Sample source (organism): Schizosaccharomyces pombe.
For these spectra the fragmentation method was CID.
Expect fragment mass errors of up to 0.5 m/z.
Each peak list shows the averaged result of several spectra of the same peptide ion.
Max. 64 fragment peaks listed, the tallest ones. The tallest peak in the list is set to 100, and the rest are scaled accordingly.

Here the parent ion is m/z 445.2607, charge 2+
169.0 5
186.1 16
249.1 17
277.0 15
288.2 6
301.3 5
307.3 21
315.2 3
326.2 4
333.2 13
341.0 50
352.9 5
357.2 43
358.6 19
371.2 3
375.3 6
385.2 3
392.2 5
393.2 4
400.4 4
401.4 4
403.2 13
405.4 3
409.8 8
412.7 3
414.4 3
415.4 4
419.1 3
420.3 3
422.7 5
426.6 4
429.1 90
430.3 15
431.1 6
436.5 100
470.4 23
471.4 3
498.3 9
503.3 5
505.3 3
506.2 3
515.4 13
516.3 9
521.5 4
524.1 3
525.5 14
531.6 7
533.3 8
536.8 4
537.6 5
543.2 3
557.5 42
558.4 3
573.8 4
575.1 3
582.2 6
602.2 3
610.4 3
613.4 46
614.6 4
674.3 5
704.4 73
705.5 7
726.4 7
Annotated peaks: 436.5 (p-H2O++); 704.4 (y6+); 357.2 (y3+); 557.5 (y5+); 470.4 (y4+); 186.1 (b2+); 403.2 (b4-NH3+); 333.2 (b3+); 533.3 (b5+); 705.5 (y6+ isotope); 726.4 (b7-NH3+); 169.0 (b2-NH3+); 558.4 (y5+ isotope); 471.4 (y4+ isotope); 315.2 (b3-H2O+)
Interpretation: ANFSIPLK - high, 99%
Monoisotopic mass: 888.5069 Da
Bond coverage: 4 of 7
Protein: Small ribosomal subunit protein uS3m (var1, P21547)
Position in protein: 23-30
Taxon: Schizosaccharomyces pombe
Order taken from the database: A1-N2, P6-K8